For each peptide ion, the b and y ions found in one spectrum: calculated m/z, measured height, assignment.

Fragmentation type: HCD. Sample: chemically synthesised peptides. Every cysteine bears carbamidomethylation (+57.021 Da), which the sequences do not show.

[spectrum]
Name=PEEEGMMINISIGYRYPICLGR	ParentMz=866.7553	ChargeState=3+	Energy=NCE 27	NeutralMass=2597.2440
# m/e	Abund	annotation
175.119	72	y1
227.103	258	b2
356.145	168	b3
485.188	103	b4
627.824	45	y10 2+
673.250	58	b6
727.882	115	y12 2+
784.424	57	y13 2+
804.290	41	b7
841.446	218	y14 2+
897.988	305	y15 2+
917.374	42	b8
963.508	598	y16 2+
1029.028	178	y17 2+
1047.505	42	b18 2+
1057.539	677	y18 2+
1122.060	446	y19 2+
1186.582	999	y20 2+
1251.103	433	y21 2+

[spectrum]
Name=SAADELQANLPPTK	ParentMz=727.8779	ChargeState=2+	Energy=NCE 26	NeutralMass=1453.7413
# m/e	Abund	annotation
147.113	53	y1
159.076	115	b2
230.114	56	b3
248.160	14	y2
345.140	71	b4
345.213	80	y3
442.266	999	y4
474.183	83	b5
491.290	7	y9 2+
555.350	67	y5
587.267	84	b6
648.843	6	y12 2+
669.393	94	y6
715.326	38	b7
740.430	278	y7
786.363	40	b8
868.489	302	y8
900.406	42	b9
981.573	233	y9
1013.490	247	b10
1110.615	94	y10
1225.642	96	y11
1296.679	41	y12
1308.643	6	b13

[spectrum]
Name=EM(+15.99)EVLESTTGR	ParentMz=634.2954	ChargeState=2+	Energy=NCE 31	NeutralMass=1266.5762
# m/e	Abund	annotation
175.119	52	y1
232.140	54	y2
277.085	123	b2
333.188	33	y3
406.128	102	b3
434.236	91	y4
505.196	56	b4
521.268	417	y5
569.774	42	y10 2+
618.280	32	b5
650.310	660	y6
763.394	999	y7
862.463	234	y8
991.505	427	y9

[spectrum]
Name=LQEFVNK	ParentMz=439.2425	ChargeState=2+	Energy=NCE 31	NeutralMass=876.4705
# m/e	Abund	annotation
147.113	156	y1
242.150	441	b2
254.150	13	y4 2+
261.156	861	y2
360.224	327	y3
371.193	98	b3
382.701	40	y6 2+
507.293	348	y4
518.261	28	b4
636.335	999	y5
764.394	362	y6

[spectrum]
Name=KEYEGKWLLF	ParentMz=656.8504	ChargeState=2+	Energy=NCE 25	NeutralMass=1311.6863
# m/e	Abund	annotation
166.086	124	y1
258.145	72	b2
279.170	354	y2
421.208	82	b3
461.227	28	b7 2+
517.769	340	b8 2+
550.251	174	b4
574.311	999	b9 2+
578.334	43	y4
607.272	48	b5
735.367	160	b6
763.450	120	y6
892.493	57	y7
921.446	121	b7
1034.531	420	b8
1055.556	280	y8
1147.615	70	b9
1184.599	205	y9